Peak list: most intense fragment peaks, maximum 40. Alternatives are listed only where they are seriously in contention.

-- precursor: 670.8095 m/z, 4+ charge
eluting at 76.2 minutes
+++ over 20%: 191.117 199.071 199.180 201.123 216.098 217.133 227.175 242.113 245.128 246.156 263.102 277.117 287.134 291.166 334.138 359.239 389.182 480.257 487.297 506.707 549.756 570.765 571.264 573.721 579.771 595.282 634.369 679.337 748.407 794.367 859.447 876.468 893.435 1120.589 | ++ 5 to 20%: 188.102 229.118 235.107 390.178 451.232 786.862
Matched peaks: 246.156: y2, 359.239: y3, 487.297: y4, 634.369: y5, 748.407: y6, 876.468: y7, 1120.589: y9, 786.862: y12^2, 216.098: b2, 287.134: b3, 859.447: y7-17, 199.071: b2-17, 188.102: a2, 334.138: int(AFD), 390.178: int(FQN)
Best match: TNAFDPFSLDLWDPFQNFQLAR with a calcium ion in place of two protons (+37.947 Da) (unlocalised) [weak, 40%]
Precursor neutral mass: 2679.209 Da

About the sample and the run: Protein digestion was performed with trypsin. Fragmentation type: HCD.